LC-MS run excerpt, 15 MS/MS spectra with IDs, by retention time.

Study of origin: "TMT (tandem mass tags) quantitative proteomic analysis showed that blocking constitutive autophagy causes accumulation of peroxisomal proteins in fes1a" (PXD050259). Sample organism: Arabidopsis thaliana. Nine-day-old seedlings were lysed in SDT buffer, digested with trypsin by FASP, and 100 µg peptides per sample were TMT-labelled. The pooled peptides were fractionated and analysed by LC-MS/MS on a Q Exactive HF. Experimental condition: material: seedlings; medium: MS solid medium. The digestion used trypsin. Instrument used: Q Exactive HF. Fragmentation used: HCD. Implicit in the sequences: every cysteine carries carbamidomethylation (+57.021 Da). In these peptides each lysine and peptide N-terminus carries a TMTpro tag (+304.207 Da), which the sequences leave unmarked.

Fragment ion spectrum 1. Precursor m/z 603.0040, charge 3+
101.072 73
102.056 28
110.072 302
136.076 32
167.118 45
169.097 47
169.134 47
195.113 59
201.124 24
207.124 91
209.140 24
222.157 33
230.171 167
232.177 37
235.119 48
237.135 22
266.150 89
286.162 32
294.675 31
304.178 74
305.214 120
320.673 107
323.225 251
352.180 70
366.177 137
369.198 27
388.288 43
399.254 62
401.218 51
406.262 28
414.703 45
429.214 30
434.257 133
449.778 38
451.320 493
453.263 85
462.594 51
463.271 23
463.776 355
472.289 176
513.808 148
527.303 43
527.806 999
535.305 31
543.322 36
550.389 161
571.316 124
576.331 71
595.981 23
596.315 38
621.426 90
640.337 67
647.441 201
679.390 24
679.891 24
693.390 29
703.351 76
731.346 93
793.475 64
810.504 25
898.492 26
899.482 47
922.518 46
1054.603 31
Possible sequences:
#1 EHCPPAYPVK selected as M+1 (very strong)
Mods: only the fixed ones | Chemical formula: C70[13C]14H130N16[15N]4O21S | Intensity explained: 37% | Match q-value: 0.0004
Identified fragments:
102.056,immonium E
110.072,immonium H
136.076,immonium Y
266.150,int(PPA)
286.162,b2^2+
305.214,whole tag
366.177,b3^2+
406.262,a1
414.703,b4^2+
429.214,int(PPAY)
434.257,b1
451.320,y1
543.322,a2
550.389,y2
571.316,b2
647.441,y3
703.351,a3
731.346,b3
793.475,y4-17
810.504,y4

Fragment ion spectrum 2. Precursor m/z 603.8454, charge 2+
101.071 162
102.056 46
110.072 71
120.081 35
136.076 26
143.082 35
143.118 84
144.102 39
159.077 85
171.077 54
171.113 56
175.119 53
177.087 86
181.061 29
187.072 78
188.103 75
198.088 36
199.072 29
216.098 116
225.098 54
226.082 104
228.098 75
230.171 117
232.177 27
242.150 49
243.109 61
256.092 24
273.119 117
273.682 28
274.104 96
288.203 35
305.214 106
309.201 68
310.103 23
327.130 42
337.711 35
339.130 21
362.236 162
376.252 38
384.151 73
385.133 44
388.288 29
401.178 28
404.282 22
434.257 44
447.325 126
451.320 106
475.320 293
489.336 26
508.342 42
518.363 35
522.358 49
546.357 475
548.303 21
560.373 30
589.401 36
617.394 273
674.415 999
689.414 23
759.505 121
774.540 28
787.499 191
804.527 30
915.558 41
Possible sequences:
#1 GIAAGLQNTG selected as M+1 (very strong)
Mods: only the fixed ones | Chemical formula: C45[13C]7H89N13[15N]2O17 | Intensity explained: 70% | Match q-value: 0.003
Identified fragments:
101.071,immonium Q
143.082,int(AA)
143.118,int(GL-28)
159.077,y2-18
171.113,int(GL)
177.087,y2
188.103,int(NT-28)
198.088,int(NT-18)
216.098,int(NT)
242.150,int(LQ)
243.109,int(QN)
273.119,y3-18
274.104,y3-17
305.214,whole tag
362.236,b1
401.178,y4-18
447.325,a2
475.320,b2
518.363,a3
546.357,b3
589.401,a4
617.394,b4
674.415,b5
759.505,a6
787.499,b6
915.558,b7

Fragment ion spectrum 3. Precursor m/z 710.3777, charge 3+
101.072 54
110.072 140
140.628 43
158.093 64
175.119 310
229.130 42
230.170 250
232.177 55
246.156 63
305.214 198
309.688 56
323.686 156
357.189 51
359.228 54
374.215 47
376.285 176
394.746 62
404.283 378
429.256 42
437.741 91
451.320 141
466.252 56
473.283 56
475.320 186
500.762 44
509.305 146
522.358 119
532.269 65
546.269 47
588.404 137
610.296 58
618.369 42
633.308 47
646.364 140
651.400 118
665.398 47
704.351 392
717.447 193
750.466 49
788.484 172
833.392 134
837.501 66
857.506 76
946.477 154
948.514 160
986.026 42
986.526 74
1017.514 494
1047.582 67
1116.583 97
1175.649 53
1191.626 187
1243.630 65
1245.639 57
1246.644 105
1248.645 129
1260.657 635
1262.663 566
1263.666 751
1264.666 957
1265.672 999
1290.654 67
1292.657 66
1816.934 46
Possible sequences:
#1 GFHIDGCQASVEAK selected as M+2 (strong)
Mods: only the fixed ones | Chemical formula: C80[13C]14H149N21[15N]4O28S | Intensity explained: 15% | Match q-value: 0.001
Identified fragments:
101.072,immonium Q
110.072,immonium H
305.214,whole tag
323.686,b3^2+
437.741,b5^2+
451.320,y1
466.252,b6^2+
509.305,b2
522.358,y2
546.269,b7^2+
610.296,b8^2+
618.369,a3
646.364,b3
651.400,y3
750.466,y4
837.501,y5

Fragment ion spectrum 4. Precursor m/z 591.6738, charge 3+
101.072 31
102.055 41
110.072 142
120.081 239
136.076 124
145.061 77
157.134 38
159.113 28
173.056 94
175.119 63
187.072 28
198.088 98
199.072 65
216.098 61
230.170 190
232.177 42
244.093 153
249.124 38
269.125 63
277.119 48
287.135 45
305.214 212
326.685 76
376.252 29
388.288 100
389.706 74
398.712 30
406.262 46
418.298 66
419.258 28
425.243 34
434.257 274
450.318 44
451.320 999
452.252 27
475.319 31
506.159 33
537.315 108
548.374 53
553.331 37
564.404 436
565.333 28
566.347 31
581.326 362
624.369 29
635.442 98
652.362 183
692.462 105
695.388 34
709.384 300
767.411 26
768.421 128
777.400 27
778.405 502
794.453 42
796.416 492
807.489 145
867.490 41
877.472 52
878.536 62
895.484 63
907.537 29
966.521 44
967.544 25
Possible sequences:
#1 EFAGSVAN(deam)GALK (strong)
Mods: deamidation on N8 | Chemical formula: C67[13C]14H131N15[15N]4O24 | Precursor mass error: +1.7 ppm | Intensity explained: 73%
Identified fragments:
102.055,immonium E
120.081,immonium F
145.061,int(GS)
173.056,int(N(deam)G)
187.072,int(AN(deam))
198.088,int(AGS-18)
216.098,int(AGS)
244.093,int(AN(deam)G)
305.214,whole tag
406.262,a1
434.257,b1
451.320,y1
553.331,a2
564.404,y2
581.326,b2
624.369,a3
635.442,y3
652.362,b3
692.462,y4
709.384,b4
768.421,a5
778.405,b5-18
796.416,b5
807.489,y5
867.490,a6
877.472,b6-18
895.484,b6
966.521,b7

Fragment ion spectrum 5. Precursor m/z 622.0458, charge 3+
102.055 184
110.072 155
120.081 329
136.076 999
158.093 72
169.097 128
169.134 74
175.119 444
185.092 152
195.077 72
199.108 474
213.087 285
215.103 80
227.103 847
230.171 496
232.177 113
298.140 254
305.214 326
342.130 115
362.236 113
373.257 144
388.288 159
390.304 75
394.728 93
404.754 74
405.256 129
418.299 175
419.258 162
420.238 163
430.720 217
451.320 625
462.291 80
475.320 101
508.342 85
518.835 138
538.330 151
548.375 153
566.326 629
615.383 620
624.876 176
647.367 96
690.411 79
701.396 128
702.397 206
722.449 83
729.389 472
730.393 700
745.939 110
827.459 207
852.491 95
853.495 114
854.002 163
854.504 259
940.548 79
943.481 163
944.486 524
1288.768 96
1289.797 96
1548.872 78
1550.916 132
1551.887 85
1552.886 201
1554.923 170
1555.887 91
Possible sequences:
#1 DAKLPDIEVVR selected as M+1 (very strong)
Mods: only the fixed ones | Chemical formula: C71[13C]14H145N17[15N]4O24 | Intensity explained: 20% | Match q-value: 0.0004
Identified fragments:
102.055,immonium E
158.093,y1-17
175.119,y1
305.214,whole tag
373.257,y3
420.238,b1
462.291,b3^2+
518.835,b4^2+
615.383,y5
624.876,b6^2+
722.449,y10^2+
745.939,b8^2+
827.459,y7
940.548,y8

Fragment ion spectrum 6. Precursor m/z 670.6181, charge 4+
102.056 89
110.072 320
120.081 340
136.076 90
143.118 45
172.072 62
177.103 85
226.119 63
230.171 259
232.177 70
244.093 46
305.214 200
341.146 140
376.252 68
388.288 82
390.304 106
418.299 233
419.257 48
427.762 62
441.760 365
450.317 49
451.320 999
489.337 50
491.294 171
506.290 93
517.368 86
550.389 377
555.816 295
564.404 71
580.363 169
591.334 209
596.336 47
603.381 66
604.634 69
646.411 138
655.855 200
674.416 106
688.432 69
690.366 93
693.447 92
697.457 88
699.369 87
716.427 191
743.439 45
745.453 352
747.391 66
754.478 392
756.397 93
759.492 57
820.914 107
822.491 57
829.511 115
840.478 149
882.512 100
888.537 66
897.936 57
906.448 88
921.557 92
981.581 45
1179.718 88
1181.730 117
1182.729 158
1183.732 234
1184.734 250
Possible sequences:
#1 AINAAHVEAESNENGIGFVK selected as M+1 (very strong)
Mods: only the fixed ones | Chemical formula: C105[13C]14H190N28[15N]4O37 | Intensity explained: 59% | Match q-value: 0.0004 | Protein match: ATP-dependent 6-phosphofructokinase 7 (PFK7, Q9C5J7) | Location: 242-261 | Taxon: Arabidopsis thaliana
Identified fragments:
102.056,immonium E
110.072,immonium H
120.081,immonium F
172.072,int(NG)
244.093,int(NE)
305.214,whole tag
376.252,b1
441.760,b6^2+
451.320,y1
489.337,b2
491.294,b7^2+
550.389,y2
555.816,b8^2+
591.334,b9^2+
603.381,b3
655.855,b10^2+
674.416,b4
690.366,b11-18^2+
697.457,y3
699.369,b11^2+
745.453,b5
747.391,b12-18^2+
754.478,y4
756.397,b12^2+
820.914,b13^2+
882.512,b6
897.936,b15-17^2+
906.448,b15^2+
981.581,b7

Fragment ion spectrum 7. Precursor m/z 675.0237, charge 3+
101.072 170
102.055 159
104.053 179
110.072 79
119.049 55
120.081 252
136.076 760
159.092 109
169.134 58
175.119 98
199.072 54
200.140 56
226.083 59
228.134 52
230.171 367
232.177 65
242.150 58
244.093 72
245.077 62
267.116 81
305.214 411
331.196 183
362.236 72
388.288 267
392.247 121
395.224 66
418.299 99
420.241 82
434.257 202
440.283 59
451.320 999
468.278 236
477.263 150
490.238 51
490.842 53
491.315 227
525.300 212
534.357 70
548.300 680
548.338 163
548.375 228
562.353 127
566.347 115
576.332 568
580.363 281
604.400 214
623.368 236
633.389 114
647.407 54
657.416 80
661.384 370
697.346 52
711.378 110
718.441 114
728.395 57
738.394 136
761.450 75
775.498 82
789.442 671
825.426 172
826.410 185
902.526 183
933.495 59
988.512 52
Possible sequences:
#1 ENLQLMYSDGDK selected as M+2 (very strong)
Mods: only the fixed ones | Chemical formula: C75[13C]14H143N17[15N]4O29S | Intensity explained: 51% | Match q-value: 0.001
Identified fragments:
101.072,immonium Q
102.055,immonium E
104.053,immonium M
136.076,immonium Y
200.140,int(NL-28)
228.134,int(NL)
242.150,int(LQ)
305.214,whole tag
434.257,b1
451.320,y1
548.300,b2
548.338,y2-18
566.347,y2
623.368,y3
633.389,a3
661.384,b3
738.394,y4
761.450,a4
789.442,b4
825.426,y5
902.526,b5

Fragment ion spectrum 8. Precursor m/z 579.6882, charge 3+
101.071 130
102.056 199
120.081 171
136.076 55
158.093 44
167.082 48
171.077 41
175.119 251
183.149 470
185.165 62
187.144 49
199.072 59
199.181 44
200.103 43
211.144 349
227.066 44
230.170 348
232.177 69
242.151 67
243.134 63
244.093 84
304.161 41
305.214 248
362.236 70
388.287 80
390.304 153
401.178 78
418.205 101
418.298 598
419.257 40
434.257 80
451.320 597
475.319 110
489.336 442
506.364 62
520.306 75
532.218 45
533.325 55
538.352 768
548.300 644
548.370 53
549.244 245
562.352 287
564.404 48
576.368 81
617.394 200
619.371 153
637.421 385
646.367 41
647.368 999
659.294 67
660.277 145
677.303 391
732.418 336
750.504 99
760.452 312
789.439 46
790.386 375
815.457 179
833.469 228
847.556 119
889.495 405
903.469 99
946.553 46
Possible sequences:
#1 GGEVIEPLVSK selected as M+1 (very strong)
Mods: only the fixed ones | Chemical formula: C66[13C]14H136N14[15N]4O23 | Intensity explained: 42% | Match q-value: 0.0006
Identified fragments:
102.056,immonium E
305.214,whole tag
362.236,b1
419.257,b2
451.320,y1
520.306,a3
538.352,y2
548.300,b3
619.371,a4
637.421,y3
647.368,b4
750.504,y4
760.452,b5
847.556,y5
889.495,b6

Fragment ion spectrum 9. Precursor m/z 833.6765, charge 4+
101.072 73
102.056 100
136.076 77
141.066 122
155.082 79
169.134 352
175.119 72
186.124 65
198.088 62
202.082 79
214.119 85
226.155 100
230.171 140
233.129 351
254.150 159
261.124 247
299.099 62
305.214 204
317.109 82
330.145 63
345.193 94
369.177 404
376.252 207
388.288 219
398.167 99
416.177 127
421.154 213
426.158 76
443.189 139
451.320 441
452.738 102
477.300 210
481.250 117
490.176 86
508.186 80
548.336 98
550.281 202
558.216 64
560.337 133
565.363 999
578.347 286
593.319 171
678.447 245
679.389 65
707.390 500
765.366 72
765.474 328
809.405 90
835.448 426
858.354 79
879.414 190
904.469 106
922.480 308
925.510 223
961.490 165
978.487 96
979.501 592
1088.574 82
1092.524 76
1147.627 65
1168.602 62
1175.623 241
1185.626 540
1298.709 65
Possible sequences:
#1 ATTEQSGPVGGDNVDSNVLPYCSINK selected as M+1 (strong)
Mods: only the fixed ones | Chemical formula: C129[13C]14H230N34[15N]4O50S | Intensity explained: 73% | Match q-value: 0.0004
Identified fragments:
101.072,immonium Q
102.056,immonium E
136.076,immonium Y
155.082,int(GP)
186.124,int(NV-28)
202.082,int(SN)
214.119,int(NV)
233.129,int(PY-28)
254.150,int(GPV)
261.124,int(PY)
299.099,int(DSN-18)
305.214,whole tag
317.109,int(DSN)
376.252,b1
416.177,int(NVDS)
421.154,int(PYC)
451.320,y1
477.300,b2
508.186,int(PYCS)
548.336,y2-17
560.337,b3-18
565.363,y2
578.347,b3
593.319,y7^2+
678.447,y3
707.390,b4
765.474,y4
835.448,b5
904.469,b6-18
922.480,b6
925.510,y5
961.490,b7-18
979.501,b7
1088.574,y6
1147.627,a9
1168.602,y7-17
1175.623,b9
1185.626,y7
1298.709,y8

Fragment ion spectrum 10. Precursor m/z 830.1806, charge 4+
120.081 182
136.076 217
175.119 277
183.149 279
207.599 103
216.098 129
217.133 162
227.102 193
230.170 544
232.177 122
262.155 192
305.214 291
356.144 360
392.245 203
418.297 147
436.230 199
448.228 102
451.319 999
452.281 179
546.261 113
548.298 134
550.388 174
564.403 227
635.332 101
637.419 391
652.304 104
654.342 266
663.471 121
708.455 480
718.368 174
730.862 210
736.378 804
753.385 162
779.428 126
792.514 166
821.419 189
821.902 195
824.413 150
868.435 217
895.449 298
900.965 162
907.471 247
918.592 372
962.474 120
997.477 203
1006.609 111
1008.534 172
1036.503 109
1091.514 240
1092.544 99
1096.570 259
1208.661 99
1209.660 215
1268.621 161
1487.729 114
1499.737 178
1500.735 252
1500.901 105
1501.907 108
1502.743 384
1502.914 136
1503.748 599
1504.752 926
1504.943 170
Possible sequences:
#1 AGDSTPEELANATQVQGDYM(ox)PIASVK selected as M+1 (strong)
Mods: oxidation on M20 | Chemical formula: C130[13C]14H232N32[15N]4O50S | Intensity explained: 32% | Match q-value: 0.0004 | Protein match: Large ribosomal subunit protein eL13x (RPL13D, Q9FF90) | Location: 134-159 | Taxon: Arabidopsis thaliana
Identified fragments:
136.076,immonium Y
305.214,whole tag
356.144,int(PEE)
451.319,y1
548.298,b3
550.388,y2
635.332,b4
637.419,y3
708.455,y4
718.368,b5-18
736.378,b5
918.592,y6
962.474,b7
1091.514,b8

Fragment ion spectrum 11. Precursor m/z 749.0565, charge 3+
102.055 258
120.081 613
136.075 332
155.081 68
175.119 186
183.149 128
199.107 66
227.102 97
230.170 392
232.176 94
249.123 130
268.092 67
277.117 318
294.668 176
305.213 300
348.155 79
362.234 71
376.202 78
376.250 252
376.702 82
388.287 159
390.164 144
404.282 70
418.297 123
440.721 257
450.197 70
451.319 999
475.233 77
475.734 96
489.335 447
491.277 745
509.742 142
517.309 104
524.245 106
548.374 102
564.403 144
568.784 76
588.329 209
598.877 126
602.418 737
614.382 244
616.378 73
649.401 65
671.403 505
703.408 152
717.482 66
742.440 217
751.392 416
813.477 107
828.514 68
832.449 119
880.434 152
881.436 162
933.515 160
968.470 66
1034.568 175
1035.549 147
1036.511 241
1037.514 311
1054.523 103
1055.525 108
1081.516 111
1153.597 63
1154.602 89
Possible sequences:
#1 GEPYESSVFEAAGYK selected as M+3 (very strong)
Mods: only the fixed ones | Chemical formula: C90[13C]14H154N18[15N]4O32 | Intensity explained: 44%
Identified fragments:
102.055,immonium E
120.081,immonium F
136.075,immonium Y
305.213,whole tag
348.155,int(FEA)
362.234,b1
390.164,int(EPY)
451.319,y1
491.277,b2
588.329,b3
614.382,y2
671.403,y3
742.440,y4
751.392,b4
813.477,y5
880.434,b5
881.436,b5 M+1

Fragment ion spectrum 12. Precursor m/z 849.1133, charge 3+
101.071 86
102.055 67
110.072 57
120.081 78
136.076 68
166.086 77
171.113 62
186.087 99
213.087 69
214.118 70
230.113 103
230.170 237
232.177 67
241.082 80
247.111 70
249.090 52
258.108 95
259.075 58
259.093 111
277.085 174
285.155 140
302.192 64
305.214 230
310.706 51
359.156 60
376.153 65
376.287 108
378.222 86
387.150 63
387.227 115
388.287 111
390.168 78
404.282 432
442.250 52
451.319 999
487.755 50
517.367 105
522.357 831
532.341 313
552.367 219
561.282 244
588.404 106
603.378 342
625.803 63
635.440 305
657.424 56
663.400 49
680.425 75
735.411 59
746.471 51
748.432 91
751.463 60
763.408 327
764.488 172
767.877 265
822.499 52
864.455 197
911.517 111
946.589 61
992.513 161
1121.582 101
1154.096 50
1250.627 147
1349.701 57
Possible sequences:
#1 VQACTQEEVNAVM(ox)ELAK selected as M+1 (strong)
Mods: oxidation on M13 | Chemical formula: C95[13C]14H184N24[15N]4O36S2 | Intensity explained: 68% | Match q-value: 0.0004
Identified fragments:
101.071,immonium Q
102.055,immonium E
171.113,int(AV)
186.087,int(NA)
214.118,int(VN)
230.113,int(TQ)
241.082,int(EE-18)
247.111,int(VM(ox))
249.090,int(M(ox)E-28)
258.108,int(QE)
259.075,int(M(ox)E-18)
259.093,int(EE)
277.085,int(M(ox)E)
285.155,int(VNA)
305.214,whole tag
359.156,int(TQE)
376.153,int(VM(ox)E)
376.287,a1
387.150,int(QEE)
390.168,int(M(ox)EL)
404.282,b1
451.319,y1
522.357,y2
532.341,b2
603.378,b3
635.440,y3
735.411,a4
746.471,y4-18
763.408,b4
764.488,y4
864.455,b5
911.517,y5
946.589,y6-64
992.513,b6

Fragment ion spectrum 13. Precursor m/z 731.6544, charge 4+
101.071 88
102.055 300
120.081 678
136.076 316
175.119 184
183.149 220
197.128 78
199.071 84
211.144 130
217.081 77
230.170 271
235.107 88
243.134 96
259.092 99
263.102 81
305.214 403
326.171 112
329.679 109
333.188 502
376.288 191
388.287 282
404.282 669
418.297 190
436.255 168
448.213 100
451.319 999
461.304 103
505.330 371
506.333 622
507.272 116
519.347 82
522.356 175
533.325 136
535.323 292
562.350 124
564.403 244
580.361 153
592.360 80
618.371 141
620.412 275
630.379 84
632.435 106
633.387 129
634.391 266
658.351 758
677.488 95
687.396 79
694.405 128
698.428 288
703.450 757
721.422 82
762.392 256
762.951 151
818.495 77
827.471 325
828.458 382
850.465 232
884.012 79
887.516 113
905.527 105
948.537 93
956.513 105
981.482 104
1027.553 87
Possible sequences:
#1 MVVSELKEELEAQGLPIDGTR selected as M+1 (very strong)
Mods: only the fixed ones | Chemical formula: C115[13C]14H218N28[15N]4O41S | Intensity explained: 36% | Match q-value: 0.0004
Identified fragments:
101.071,immonium Q
102.055,immonium E
175.119,y1
305.214,whole tag
326.171,int(PID)
329.679,y6^2+
333.188,y3
436.255,b1
448.213,y4
535.323,b2
634.391,b3
658.351,y6
698.428,b7^2+
721.422,b4
762.951,b8^2+
827.471,b9^2+
828.458,y8
850.465,b5
884.012,b10^2+
948.537,b11^2+
956.513,y9
1027.553,y10

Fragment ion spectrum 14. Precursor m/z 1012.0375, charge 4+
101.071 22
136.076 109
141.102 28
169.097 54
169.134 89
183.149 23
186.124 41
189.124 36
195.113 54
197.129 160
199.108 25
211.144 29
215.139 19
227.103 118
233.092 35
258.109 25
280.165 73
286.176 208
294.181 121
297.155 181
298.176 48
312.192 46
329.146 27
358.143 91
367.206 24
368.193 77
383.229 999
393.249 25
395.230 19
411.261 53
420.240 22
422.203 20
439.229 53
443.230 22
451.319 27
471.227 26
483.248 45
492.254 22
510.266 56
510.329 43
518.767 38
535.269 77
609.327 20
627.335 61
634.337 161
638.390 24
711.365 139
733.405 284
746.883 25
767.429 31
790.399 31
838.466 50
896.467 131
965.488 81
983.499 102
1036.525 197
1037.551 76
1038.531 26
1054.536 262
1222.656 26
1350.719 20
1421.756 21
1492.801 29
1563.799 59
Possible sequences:
#1 DDVVYSAPAQAAAPVTLVQEAPLTTVDYPEMIPPVA selected as M+2 (strong)
Mods: only the fixed ones | Chemical formula: C177[13C]7H289N39[15N]2O58S | Intensity explained: 84% | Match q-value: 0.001 | Protein match: Small ribosomal subunit protein uS3z (RPS3A, Q9SIP7) | Location: 215-250 | Taxon: Arabidopsis thaliana
Identified fragments:
101.071,immonium Q
136.076,immonium Y
141.102,int(AP-28)
169.097,int(AP)
169.134,int(PV-28)
183.149,int(PL-28)
189.124,y2
195.113,int(PP)
197.129,int(PV)
199.108,int(PE-28)
211.144,int(PL)
215.139,int(TL)
227.103,int(PE)
258.109,int(QE)
280.165,int(PVT-18)
286.176,y3
294.181,int(PPV)
297.155,int(PAQ)
298.176,int(PVT)
312.192,int(PLT)
329.146,int(QEA)
358.143,int(PEM)
368.193,int(APAQ)
383.229,y4
411.261,int(PVTL)
420.240,b1
439.229,int(PAQAA)
471.227,int(PEMI)
510.266,int(PAQAAA)
510.329,int(PVTLV)
535.269,b2
627.335,int(PLTTVD)
634.337,b3
638.390,int(PVTLVQ)
733.405,b4
896.467,b5
965.488,b6-18
983.499,b6
1036.525,b7-18
1054.536,b7
1563.799,b13

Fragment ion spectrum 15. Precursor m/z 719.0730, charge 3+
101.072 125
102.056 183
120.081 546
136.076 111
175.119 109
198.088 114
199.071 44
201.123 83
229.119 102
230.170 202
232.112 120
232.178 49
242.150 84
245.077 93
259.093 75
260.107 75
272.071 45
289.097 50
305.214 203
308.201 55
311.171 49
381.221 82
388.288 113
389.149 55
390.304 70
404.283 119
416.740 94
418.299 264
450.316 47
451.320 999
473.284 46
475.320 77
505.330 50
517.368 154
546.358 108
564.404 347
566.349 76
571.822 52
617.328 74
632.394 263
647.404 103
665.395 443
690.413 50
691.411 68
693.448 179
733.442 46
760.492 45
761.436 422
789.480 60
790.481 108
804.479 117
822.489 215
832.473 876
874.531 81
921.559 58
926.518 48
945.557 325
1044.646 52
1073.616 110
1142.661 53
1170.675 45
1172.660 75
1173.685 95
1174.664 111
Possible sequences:
#1 LVDEALQCVEELK selected as M+1 (very strong)
Mods: only the fixed ones | Chemical formula: C82[13C]14H162N18[15N]4O30S | Intensity explained: 61% | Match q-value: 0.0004
Identified fragments:
101.072,immonium Q
102.056,immonium E
201.123,int(VE-28)
229.119,int(VE)
232.112,int(CV-28)
242.150,int(LQ)
245.077,int(DE)
259.093,int(EE)
260.107,int(CV)
289.097,int(QC)
305.214,whole tag
389.149,int(CVE)
390.304,a1
418.299,b1
451.320,y1
517.368,b2
564.404,y2
632.394,b3
693.448,y3
733.442,a4
761.436,b4
804.479,y4-18
822.489,y4
832.473,b5
921.559,y5
945.557,b6
1073.616,b7